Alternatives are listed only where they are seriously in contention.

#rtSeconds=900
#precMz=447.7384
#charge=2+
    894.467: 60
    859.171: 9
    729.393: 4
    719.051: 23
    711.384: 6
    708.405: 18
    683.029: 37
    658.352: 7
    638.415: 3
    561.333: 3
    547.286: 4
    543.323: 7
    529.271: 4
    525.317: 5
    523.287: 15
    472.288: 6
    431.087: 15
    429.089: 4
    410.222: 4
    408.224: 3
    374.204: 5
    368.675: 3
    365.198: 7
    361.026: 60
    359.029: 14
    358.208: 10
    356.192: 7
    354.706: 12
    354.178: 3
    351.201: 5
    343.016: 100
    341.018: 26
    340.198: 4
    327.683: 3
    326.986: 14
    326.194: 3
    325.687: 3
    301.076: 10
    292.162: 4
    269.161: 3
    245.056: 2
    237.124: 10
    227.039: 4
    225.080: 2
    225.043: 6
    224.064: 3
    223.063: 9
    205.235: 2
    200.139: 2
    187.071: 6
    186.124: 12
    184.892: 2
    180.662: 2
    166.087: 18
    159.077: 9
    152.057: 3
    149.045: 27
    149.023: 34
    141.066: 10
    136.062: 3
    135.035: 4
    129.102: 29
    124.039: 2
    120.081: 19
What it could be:
1. GEGKGTKAF	confident
Formula: C39H63N11O13
Theoretical neutral mass: 893.4607 Da
Mass error: +1.7 ppm
Backbone bonds with an ion: 5 of 8
Species: Homo sapiens
Precursor neutral mass: 893.462 Da
Residues the ladder does not order: G1-E2, G5-K7
Identified fragments:
| m/z | ion |
|---|---|
| 120.081 | Imm-F |
| 159.077 | a2 |
| 166.087 | y1 |
| 187.071 | b2 |
| 237.124 | y2 |
| 326.194 | y6 2+ |
| 354.178 | b4-H2O |
| 354.706 | y7 2+ |
| 356.192 | b8-H2O 2+ |
| 365.198 | b8 2+ |
| 410.222 | y8-H2O 2+ |
| 523.287 | y5 |
| 658.352 | b7 |
| 708.405 | y7 |
| 711.384 | b8-H2O |
| 729.393 | b8 |
| 894.467 | p |

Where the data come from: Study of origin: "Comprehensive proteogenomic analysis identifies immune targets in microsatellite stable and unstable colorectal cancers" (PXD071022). The sample comes from Homo sapiens. Sample details: material: primary tumor tissue (sigmoid colon); clinical group: colon adenocarcinoma; extract: HLA class I peptides (W6/32 immunoprecipitation). Protease digestion: not performed. Tandem mass spectra were obtained on Orbitrap Ascend.